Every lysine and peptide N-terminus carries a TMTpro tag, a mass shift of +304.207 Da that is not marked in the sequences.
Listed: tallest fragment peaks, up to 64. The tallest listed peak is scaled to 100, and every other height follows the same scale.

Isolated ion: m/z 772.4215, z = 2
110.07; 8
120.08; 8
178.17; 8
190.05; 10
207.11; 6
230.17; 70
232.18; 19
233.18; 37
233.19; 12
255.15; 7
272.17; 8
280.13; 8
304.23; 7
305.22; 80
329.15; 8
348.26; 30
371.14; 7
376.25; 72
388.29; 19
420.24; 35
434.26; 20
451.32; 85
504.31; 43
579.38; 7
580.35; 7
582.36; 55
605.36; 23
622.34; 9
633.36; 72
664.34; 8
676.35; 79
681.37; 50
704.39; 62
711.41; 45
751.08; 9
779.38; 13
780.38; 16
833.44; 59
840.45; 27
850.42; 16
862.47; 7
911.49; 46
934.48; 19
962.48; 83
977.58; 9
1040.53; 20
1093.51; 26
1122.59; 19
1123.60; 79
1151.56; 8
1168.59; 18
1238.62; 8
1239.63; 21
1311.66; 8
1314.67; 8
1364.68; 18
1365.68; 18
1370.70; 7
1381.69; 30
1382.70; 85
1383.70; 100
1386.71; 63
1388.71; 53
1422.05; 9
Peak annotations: 451.32: y1, 962.48: b6, 305.22: cleaved tag, 633.36: b3, 376.25: b1, 704.39: b4, 833.44: b5, 582.36: y2, 911.49: y5, 711.41: y3, 504.31: b2, 348.26: a1, 840.45: y4, 1093.51: b7, 605.36: a3, 1040.53: y6, 934.48: a6, 1168.59: y7, 329.15: int. QEA, 1151.56: y7-NH3
Putative peptide: AQEAEEMK (confidence 99%)
Cleavages seen: 7 of 7
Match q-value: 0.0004
From protein: Torsin-1A-interacting protein 1 (Tor1aip1, Q921T2)
Residues: 116-123
Order taken from the database: none

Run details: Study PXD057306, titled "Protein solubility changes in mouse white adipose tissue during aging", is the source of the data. In terms of species, the sample is from Mus musculus. Recorded for this sample: run type: fraction series; material: white adipose tissue; fraction: basic pH reverse phase fraction 12. The proteins underwent trypsin digestion. The instrument in this experiment was Q Exactive HF; ions were fragmented by HCD.